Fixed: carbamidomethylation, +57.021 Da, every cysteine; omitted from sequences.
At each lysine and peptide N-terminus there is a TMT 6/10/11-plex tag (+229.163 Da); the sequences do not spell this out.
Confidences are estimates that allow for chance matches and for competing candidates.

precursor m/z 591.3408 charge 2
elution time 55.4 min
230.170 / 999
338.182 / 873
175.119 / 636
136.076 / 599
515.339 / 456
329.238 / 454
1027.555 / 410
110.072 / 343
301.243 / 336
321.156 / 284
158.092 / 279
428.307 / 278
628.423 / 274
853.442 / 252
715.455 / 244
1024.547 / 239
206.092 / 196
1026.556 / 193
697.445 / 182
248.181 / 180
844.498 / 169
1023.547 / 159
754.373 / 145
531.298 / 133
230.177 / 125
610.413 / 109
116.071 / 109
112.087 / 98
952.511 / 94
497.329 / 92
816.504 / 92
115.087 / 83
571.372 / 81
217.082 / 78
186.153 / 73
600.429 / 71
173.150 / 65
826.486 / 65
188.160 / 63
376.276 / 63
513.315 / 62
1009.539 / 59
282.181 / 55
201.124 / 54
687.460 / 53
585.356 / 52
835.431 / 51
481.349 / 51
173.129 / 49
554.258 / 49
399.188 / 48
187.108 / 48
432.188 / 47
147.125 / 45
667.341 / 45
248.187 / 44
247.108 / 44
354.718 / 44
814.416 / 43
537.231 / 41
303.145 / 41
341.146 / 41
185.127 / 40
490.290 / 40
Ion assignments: y1 175.119, y2 338.182, y4 554.258, y5 667.341, y6 754.373, y7 853.442, b1 329.238, b2 428.307, b3 515.339, b4 628.423, b5 715.455, b6 844.498, y1-NH3 158.092, y2-NH3 321.156, y4-NH3 537.231, y7-H2O 835.431, b3-H2O 497.329, b4-H2O 610.413, b5-H2O 697.445, b6-H2O 826.486, a1 301.243, a4 600.429, a5 687.460, a6 816.504, internal-SL-CO 173.129, internal-VS 187.108, internal-SL 201.124, internal-SE 217.082, immonium R-NH3 112.087, immonium Y 136.076, whole tag 230.170
Ranked matches:
1) VVSLSEYR (high, 99%)
Modifications: only the fixed ones | Theoretical neutral mass: 1180.6655 Da | Mass error: +1.3 ppm | Explained intensity: 69% | Bonds covered: 7 of 7 | Protein: Nucleolar protein 56 (NOP56, O00567) | Taxon: Homo sapiens | Observed mass: 1180.667 Da

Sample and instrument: Source species: Homo sapiens. Sample conditions: run type: fraction series; material: cells; fraction: 4. Proteins were proteolysed with trypsin. Fragment spectra were generated by HCD and measured on Q Exactive HF.